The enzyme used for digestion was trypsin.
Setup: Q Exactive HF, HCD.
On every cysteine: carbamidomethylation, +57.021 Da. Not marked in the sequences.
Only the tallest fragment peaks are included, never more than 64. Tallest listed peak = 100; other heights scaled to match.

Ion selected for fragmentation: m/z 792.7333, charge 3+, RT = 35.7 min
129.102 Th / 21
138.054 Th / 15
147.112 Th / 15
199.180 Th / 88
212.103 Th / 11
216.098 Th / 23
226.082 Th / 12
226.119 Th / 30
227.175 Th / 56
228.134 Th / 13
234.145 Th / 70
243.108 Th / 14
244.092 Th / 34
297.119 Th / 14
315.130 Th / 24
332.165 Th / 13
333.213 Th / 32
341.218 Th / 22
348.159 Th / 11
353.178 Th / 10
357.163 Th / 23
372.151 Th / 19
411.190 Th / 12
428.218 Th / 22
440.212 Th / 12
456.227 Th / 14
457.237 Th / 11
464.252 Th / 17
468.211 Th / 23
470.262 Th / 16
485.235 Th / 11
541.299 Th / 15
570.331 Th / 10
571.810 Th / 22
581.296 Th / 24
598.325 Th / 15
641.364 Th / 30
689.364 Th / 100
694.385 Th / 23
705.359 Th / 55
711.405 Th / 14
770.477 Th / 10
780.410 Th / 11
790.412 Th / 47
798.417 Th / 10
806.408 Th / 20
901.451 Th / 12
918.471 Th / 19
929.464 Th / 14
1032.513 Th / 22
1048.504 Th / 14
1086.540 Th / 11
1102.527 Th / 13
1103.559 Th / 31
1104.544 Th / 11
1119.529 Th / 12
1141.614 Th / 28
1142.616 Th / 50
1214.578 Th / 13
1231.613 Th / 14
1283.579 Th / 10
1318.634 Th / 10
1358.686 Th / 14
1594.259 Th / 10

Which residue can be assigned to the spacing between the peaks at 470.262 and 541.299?
For a gap of 71.037, the match is alanine (A), with residue mass 71.037.

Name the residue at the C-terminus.
Residue: lysine (K).

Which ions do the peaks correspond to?
| m/z | ion |
|---|---|
| 129.102 | y1-18 |
| 147.112 | y1 |
| 199.180 | a2 |
| 216.098 | internal SQ |
| 226.082 | internal NE-18 |
| 226.119 | internal PQ |
| 227.175 | b2 |
| 228.134 | internal LN |
| 234.145 | y2 |
| 243.108 | internal NQ |
| 244.092 | internal NE |
| 297.119 | internal NEA-18 |
| 315.130 | internal NEA |
| 333.213 | y3 |
| 341.218 | b3 |
| 348.159 | internal ISM[Oxidation] |
| 372.151 | internal NEAG |
| 456.227 | internal PQMV |
| 464.252 | y4 |
| 470.262 | b4 |
| 541.299 | b5 |
| 581.296 | b6-17 |
| 598.325 | b6 |
| 689.364 | y6 |
| 694.385 | b7-17 |
| 711.405 | b7 |
| 790.412 | y7 |
| 901.451 | y8-17 |
| 918.471 | y8 |
| 1032.513 | y9 |
| 1103.559 | y10 |
| 1214.578 | y11-17 |
| 1231.613 | y11 |
| 1318.634 | y12 |

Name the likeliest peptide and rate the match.
ILNEAGISM[Oxidation]LSQANQTPQMVSK
Estimated confidence: confident, 99%
Close rivals: nothing close

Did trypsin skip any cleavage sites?
No.